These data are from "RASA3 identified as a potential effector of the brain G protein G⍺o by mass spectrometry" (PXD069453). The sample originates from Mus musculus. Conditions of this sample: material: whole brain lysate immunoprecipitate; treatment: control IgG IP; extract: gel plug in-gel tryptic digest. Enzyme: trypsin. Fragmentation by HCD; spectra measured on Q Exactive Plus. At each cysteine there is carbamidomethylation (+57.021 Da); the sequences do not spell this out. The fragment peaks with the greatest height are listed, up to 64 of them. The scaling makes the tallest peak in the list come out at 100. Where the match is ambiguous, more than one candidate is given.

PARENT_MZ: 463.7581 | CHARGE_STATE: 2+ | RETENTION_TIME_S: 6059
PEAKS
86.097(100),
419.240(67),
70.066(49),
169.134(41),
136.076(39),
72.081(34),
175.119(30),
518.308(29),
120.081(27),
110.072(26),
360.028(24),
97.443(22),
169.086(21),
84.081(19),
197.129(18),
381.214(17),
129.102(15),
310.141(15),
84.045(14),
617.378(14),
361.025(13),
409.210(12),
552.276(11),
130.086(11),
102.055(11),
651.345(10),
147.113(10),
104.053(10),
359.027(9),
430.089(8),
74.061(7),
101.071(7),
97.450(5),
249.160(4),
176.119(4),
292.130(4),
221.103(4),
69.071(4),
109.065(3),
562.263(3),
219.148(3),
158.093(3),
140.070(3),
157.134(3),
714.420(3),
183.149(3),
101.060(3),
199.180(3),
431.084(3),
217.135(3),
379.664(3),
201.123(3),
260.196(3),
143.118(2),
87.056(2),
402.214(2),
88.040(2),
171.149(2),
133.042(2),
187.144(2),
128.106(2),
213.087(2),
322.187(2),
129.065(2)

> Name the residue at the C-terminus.
Arginine, symbol R.

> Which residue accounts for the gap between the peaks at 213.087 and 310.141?
The gap equals 97.054 and corresponds to proline (P), which has a residue mass of 97.053.

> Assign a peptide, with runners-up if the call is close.
1) [Gln->pyro-Glu]-QTPVVPFR | confident, 99%

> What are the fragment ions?
70.066 is P immonium, 72.081 is V immonium, 74.061 is T immonium, 84.045 is a1+, 101.071 is Q immonium, 120.081 is F immonium, 158.093 is y1-NH3+, 175.119 is y1+, 213.087 is b2+, 292.130 is b3-H2O+, 310.141 is b3+, 322.187 is y2+, 381.214 is a4+, 402.214 is y3-NH3+, 409.210 is b4+, 419.240 is y3+, 518.308 is y4+, 617.378 is y5+